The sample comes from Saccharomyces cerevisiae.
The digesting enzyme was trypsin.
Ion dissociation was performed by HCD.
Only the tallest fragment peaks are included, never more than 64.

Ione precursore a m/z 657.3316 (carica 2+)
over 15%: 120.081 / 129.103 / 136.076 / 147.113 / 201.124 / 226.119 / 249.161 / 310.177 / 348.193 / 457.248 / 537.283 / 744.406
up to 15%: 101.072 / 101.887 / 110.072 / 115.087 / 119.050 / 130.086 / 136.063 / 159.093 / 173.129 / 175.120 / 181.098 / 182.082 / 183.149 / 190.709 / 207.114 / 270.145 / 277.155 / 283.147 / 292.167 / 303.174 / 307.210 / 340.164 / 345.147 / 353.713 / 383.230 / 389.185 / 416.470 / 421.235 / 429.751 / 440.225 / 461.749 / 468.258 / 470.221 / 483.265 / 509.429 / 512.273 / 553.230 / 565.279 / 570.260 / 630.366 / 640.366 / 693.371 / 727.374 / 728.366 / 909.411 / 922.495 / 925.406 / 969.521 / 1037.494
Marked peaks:
101.072  imm. Q
136.076  imm. Y
182.082  y(1)
226.119  int(PAG)
249.161  a(2)
277.155  b(2)
340.164  int(NPQ)
345.147  y(2)
389.185  int(PQY)
421.235  b(8)²⁺
553.230  y(4)-NH3
565.279  int(PAGNPQ)
570.260  y(4)
630.366  b(6)
727.374  b(7)-NH3
744.406  b(7)
909.411  y(8)
969.521  b(9)
Possible peptides:
#1 LYKPAGNPQYY	high, 99%
Mods: none | Calculated monoisotopic mass: 1312.6452 Da | Source protein: Cytochrome B pre-mRNA-processing protein 6 (CBP6, P07253) | Termini: one end was not made by the enzyme | Stretches of unproven order: L1-Y2, P4-G6